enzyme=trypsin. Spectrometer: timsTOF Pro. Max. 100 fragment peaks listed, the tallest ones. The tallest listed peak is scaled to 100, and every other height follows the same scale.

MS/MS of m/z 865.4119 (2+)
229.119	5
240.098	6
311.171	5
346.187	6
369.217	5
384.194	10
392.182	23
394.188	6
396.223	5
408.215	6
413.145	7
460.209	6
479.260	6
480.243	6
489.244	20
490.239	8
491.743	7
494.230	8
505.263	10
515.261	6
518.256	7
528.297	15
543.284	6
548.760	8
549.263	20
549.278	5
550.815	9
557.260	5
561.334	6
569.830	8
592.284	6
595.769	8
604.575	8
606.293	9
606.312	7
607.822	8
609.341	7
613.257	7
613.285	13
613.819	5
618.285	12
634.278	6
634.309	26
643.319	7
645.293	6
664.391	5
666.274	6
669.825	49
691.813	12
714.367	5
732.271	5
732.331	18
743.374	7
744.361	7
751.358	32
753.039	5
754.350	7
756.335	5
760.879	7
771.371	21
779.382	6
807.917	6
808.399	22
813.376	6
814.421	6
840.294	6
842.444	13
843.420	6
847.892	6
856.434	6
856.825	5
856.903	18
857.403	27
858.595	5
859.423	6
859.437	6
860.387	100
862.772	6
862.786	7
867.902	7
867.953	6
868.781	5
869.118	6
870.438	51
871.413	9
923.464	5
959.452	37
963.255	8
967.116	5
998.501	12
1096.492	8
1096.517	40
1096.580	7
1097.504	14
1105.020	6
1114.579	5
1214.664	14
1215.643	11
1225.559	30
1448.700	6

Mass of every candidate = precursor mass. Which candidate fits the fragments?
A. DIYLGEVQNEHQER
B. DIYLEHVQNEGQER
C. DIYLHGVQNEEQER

Option B.

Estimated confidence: very strong
Labelled peaks: 489.244 is y4, 618.285 is y5, 732.331 is y6, 860.387 is y7, 959.452 is y8, 1096.517 is y9, 548.760 is y9(2+), 1225.559 is y10, 613.285 is y10(2+), 669.825 is y11(2+), 751.358 is y12(2+), 229.119 is b2, 392.182 is b3, 505.263 is b4, 634.309 is b5, 771.371 is b6, 870.438 is b7, 998.501 is b8, 606.312 is a5, 743.374 is a6, 842.444 is a7, 856.903 is parent-NH3(2+), 479.260 is int. LEHV, 857.403 is parent-NH3(2+) M+1